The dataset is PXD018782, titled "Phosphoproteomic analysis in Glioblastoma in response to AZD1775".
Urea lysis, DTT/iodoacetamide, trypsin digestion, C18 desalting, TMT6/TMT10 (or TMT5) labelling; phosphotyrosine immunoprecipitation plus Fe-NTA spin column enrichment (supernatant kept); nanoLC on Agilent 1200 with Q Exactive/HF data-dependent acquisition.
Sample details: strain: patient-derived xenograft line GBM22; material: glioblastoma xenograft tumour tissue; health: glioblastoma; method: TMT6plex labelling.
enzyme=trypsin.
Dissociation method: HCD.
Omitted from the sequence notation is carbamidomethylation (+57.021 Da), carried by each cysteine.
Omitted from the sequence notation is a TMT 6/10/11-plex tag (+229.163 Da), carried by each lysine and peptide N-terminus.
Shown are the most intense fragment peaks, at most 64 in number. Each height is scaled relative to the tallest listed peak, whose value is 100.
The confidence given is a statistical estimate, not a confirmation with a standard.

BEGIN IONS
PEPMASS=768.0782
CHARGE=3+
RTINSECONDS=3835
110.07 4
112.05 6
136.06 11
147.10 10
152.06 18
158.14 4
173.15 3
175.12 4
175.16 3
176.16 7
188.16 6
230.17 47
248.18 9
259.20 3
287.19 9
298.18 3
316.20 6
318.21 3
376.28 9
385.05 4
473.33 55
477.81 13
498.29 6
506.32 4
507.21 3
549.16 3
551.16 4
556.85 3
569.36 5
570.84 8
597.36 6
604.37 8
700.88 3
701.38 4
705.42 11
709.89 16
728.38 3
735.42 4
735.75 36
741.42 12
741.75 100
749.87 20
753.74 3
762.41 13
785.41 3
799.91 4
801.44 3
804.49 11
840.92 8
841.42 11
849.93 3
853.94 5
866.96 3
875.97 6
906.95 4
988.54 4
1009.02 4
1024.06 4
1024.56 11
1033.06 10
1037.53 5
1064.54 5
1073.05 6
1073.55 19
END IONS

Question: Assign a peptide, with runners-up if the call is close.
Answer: GPNVKGEY(+79.97)DVTMPK
Estimated probability: 99%

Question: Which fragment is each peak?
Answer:
473.33	y2
230.17	intact tag
749.87	b9^2
762.41	precursor-NH3^3
477.81	b5^2
705.42	y4
804.49	y5
841.42	b11-H2O^2+i
376.28	y1
287.19	b1
604.37	y3
840.92	b11-H2O^2
570.84	b7^2
597.36	b4
498.29	b3
569.36	a4
735.42	precursor-H3PO4^3
506.32	b6^2
849.93	b11^2
259.20	a1